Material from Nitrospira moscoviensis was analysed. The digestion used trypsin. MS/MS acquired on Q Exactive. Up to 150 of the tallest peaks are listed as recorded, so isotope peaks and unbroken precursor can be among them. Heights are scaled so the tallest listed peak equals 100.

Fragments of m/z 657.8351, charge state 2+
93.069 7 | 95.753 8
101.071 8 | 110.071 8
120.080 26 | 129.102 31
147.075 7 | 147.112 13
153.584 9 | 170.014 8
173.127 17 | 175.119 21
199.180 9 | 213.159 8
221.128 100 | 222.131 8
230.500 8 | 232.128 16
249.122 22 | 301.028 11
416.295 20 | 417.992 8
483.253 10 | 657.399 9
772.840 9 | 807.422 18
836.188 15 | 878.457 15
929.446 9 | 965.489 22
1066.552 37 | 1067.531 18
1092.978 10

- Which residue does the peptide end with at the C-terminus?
  Residue: arginine (R).

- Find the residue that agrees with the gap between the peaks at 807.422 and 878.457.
  The spacing of 71.035 matches alanine (A), whose residue mass is 71.037.

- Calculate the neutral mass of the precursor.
  Applying (m/z − 1.00728) × 2 yields 1313.656 Da.

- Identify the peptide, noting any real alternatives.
  1. TFTSAFEDIKR [secure]

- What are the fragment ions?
  120.080 → Imm-F
175.119 → y1
221.128 → a2
222.131 → a2 M+1
249.122 → b2
416.295 → y3
483.253 → y8^2+
807.422 → y6
878.457 → y7
965.489 → y8
1066.552 → y9

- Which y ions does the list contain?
  y1, y3, y6, y7, y8 and y9.